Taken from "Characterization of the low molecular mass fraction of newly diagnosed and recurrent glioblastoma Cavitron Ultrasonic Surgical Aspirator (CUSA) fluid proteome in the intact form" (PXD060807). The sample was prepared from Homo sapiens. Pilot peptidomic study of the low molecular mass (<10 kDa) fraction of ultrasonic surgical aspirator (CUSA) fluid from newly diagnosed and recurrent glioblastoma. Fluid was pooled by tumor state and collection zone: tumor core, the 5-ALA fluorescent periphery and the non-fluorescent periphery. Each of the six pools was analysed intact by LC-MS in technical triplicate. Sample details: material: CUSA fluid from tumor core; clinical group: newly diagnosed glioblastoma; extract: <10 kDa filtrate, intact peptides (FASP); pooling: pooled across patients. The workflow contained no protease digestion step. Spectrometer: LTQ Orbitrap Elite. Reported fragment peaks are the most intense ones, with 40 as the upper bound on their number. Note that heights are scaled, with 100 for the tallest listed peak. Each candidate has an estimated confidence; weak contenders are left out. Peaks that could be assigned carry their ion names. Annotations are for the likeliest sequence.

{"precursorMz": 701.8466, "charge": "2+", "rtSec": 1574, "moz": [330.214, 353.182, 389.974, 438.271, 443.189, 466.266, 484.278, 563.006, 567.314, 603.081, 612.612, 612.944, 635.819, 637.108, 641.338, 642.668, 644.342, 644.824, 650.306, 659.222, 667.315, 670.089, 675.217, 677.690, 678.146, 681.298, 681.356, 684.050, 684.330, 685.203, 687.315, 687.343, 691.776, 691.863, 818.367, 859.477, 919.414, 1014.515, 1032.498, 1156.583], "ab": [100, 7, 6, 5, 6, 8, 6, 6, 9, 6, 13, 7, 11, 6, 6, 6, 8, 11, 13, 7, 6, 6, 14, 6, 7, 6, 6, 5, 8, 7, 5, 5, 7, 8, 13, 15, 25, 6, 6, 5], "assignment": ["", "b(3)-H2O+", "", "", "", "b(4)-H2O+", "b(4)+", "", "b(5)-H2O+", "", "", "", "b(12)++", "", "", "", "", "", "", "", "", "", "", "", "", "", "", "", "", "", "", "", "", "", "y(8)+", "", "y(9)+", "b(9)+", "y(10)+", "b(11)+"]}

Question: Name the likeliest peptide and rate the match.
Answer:
1. EQLITGKEDAANN - high, 99%

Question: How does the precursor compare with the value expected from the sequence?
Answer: From the calculated m/z, 701.8441, an error of +3.6 ppm follows.